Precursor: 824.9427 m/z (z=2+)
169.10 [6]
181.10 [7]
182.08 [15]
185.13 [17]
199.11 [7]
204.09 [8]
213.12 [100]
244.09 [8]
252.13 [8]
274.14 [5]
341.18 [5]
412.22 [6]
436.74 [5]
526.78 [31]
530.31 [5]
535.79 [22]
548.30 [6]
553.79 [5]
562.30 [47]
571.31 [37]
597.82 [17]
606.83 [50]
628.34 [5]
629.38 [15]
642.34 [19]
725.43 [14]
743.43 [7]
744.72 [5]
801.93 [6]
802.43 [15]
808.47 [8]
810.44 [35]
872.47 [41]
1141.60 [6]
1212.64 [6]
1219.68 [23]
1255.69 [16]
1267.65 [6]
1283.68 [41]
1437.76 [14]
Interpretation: VM(ox)RIINEPTAAAIAY (prob. 99%)
Elemental formula: C73H121N19O22S
Calculated mass: 1647.8654 Da
Protein match: Endoplasmic reticulum chaperone BiP (Hspa5, P20029)
Observed mass: 1647.871 Da
Order taken from the database: V1-I5, P8-T9, I13-A14
Fragment annotation:
mz,ion
181.10,int PT-H2O
182.08,y1
185.13,int AI
199.11,int PT
244.09,int NE
341.18,int PTAA
412.22,int PTAAA
436.74,b7^2
526.78,b9-H2O^2
530.31,int M(ox)RII
535.79,b9^2
562.30,b10-H2O^2
571.31,b10^2
597.82,b11-H2O^2
606.83,b11^2
629.38,b5
642.34,b12^2
743.43,b6
808.47,b7-CH4SO
872.47,b7
1141.60,b10
1212.64,b11
1219.68,b12-CH4SO
1255.69,a12
1283.68,b12

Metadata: Data were acquired on peptides that had not been treated with a protease. Measured on Q Exactive.